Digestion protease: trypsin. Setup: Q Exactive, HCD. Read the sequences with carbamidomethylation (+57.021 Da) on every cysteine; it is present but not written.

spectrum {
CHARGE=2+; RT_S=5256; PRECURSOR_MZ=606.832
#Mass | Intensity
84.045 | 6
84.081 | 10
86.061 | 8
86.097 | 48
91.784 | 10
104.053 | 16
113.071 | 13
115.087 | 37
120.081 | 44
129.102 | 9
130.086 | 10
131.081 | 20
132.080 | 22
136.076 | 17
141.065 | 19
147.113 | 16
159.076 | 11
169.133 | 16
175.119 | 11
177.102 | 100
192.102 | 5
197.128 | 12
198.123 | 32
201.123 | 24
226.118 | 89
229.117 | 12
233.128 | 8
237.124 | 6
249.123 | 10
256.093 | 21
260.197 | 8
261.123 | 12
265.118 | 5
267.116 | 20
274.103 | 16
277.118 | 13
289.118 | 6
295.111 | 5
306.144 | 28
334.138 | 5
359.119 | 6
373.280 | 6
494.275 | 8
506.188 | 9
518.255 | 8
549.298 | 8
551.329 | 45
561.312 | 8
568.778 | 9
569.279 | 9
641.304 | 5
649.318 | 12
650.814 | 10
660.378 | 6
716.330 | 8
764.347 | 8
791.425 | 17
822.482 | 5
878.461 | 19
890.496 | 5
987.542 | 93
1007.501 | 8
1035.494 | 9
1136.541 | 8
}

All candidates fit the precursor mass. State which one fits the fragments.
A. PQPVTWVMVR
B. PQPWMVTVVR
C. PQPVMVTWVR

Candidate C.

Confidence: firm
Ion assignments:
y8 987.542
b2 226.118
a2 198.123
b3-NH3 306.144
y6 791.425
Imm-M 104.053
y1 175.119
y4 561.312
y8 2+ 494.275
y9-H2O 2+ 549.298
Imm-Q-NH3 84.045
y5 660.378
y7 890.496